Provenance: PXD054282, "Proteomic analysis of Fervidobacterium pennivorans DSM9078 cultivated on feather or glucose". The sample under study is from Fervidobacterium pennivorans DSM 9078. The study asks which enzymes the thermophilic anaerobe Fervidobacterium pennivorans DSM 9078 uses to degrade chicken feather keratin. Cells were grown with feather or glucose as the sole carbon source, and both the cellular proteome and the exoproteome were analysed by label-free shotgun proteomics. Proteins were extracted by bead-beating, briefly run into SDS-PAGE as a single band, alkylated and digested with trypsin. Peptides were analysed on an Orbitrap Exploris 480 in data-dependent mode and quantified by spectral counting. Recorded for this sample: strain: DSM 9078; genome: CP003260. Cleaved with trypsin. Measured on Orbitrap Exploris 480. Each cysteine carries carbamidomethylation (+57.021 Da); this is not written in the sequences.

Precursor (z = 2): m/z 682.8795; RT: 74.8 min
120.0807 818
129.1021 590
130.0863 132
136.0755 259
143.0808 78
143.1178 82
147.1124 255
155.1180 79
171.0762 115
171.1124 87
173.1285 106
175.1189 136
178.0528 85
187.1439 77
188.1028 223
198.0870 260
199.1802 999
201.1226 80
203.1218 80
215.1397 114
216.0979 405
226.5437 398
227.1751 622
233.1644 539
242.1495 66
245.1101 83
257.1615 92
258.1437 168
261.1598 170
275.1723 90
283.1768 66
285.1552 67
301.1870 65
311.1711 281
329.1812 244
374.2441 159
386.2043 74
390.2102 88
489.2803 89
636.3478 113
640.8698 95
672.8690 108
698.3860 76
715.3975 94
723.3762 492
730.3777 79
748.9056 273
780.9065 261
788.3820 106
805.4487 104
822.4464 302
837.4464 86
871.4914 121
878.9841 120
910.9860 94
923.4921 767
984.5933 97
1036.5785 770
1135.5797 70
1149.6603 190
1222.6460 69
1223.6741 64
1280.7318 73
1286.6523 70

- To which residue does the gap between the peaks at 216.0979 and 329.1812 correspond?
  The gap equals 113.0833 and corresponds to leucine or isoleucine (L/I), which has a residue mass of 113.0841.

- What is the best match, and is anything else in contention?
  1. NTILTVSFVSAGR | 0.99

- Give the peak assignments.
  120.08 = imm F | 1036.58 = y10 | 923.49 = y9 | 723.38 = y7 | 216.10 = b2 | 822.45 = y8 | 311.17 = b3-H2O | 198.09 = b2-H2O | 329.18 = b3 | 188.10 = a2 | 1149.66 = y11 | 258.14 = int VSA | 175.12 = y1 | 636.35 = y6 | 489.28 = y5 | 390.21 = y4 | 301.19 = a3